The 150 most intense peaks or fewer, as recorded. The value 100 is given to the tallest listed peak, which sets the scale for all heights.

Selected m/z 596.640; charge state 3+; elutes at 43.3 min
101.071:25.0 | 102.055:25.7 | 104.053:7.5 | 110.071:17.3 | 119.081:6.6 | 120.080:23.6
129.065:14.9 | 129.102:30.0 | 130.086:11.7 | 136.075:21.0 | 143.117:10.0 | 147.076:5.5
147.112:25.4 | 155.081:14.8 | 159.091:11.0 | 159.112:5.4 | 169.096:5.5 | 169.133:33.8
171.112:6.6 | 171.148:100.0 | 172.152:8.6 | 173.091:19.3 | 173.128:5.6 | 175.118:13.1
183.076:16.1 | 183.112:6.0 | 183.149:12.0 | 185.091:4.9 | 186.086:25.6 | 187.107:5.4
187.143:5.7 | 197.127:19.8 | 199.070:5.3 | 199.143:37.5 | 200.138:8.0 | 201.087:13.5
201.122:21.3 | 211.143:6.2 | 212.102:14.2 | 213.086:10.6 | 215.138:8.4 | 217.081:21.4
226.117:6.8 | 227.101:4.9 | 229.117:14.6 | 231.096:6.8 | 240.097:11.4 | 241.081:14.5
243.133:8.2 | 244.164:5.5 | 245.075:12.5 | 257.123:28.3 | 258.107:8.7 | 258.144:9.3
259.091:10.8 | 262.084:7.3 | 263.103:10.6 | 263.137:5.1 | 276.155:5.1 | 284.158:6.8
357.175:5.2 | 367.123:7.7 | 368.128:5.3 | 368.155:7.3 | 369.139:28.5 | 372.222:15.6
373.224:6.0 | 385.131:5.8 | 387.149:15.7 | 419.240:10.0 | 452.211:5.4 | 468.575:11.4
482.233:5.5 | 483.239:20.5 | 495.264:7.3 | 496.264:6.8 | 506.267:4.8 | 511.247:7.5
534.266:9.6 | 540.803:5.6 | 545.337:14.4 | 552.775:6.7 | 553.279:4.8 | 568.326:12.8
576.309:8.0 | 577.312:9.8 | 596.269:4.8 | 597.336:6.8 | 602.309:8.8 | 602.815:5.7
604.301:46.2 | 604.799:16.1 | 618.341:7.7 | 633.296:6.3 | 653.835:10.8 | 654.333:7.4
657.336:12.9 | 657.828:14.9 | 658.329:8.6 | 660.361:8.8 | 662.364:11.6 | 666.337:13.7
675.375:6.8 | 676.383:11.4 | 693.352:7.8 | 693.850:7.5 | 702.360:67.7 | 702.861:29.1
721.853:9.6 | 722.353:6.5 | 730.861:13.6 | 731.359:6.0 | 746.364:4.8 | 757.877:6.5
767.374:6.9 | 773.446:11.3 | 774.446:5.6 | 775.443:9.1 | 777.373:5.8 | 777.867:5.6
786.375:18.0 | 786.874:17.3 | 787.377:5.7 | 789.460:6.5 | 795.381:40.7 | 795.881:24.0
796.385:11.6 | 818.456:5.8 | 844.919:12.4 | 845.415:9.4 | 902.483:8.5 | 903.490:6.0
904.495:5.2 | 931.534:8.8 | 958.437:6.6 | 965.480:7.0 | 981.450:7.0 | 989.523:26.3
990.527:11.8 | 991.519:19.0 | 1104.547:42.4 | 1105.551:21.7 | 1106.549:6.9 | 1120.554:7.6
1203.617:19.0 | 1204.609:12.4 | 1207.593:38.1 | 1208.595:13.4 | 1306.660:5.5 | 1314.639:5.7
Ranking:
  VVEEQVDSEIDRLEK [99%]
Modifications: none
Molecular formula: C75H126N20O30
Intensity explained: 40%
Backbone bonds with an ion: 13 of 14
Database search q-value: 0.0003
Source protein: Thioredoxin domain-containing protein 9 (LOC116304353, A0A6P8ISI7)
Position in protein: 17-31
Observed mass: 1786.898 Da
Order not fixed by the main ion series: R12-L13
Matched peaks: 101.07 -> imm Q, 102.06 -> imm E, 129.10 -> y1-H2O, 130.09 -> y1-NH3, 147.11 -> y1, 171.15 -> a2, 172.15 -> a2 13C, 199.14 -> b2, 258.14 -> y2-H2O, 276.16 -> y2, 357.18 -> internal-EQV, 369.14 -> internal-EEQ-H2O, 387.15 -> internal-EEQ, 495.26 -> y8^2, 545.34 -> y4, 552.78 -> y9^2, 553.28 -> y9^2 13C, 602.31 -> y10^2, 602.82 -> y10^2 13C, 657.34 -> y11-H2O^2, 657.83 -> y11-NH3^2, 658.33 -> y11-NH3^2 13C, 660.36 -> y5, 666.34 -> y11^2, 721.85 -> y12-H2O^2, 722.35 -> y12-H2O^2 13C, 730.86 -> y12^2, 731.36 -> y12^2 13C, 773.45 -> y6, 774.45 -> y6 13C, 786.38 -> y13-H2O^2, 786.87 -> y13-H2O^2 13C, 787.38 -> y13-H2O^2 13C2, 795.38 -> y13^2, 795.88 -> y13^2 13C, 796.39 -> y13^2 13C2, 844.92 -> y14^2, 845.42 -> y14^2 13C, 902.48 -> y7, 903.49 -> y7 13C, 904.50 -> y7 13C2, 989.52 -> y8, 990.53 -> y8 13C, 1104.55 -> y9, 1105.55 -> y9 13C, 1106.55 -> y9 13C2, 1203.62 -> y10, 1314.64 -> y11-NH3

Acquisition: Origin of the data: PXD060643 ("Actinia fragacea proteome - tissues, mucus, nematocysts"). The sample was sourced from Actinia fragacea. Sample conditions: extract: SDT buffer protein extract, trypsin digest. Protein cleavage by trypsin. Source instrument: Q Exactive HF.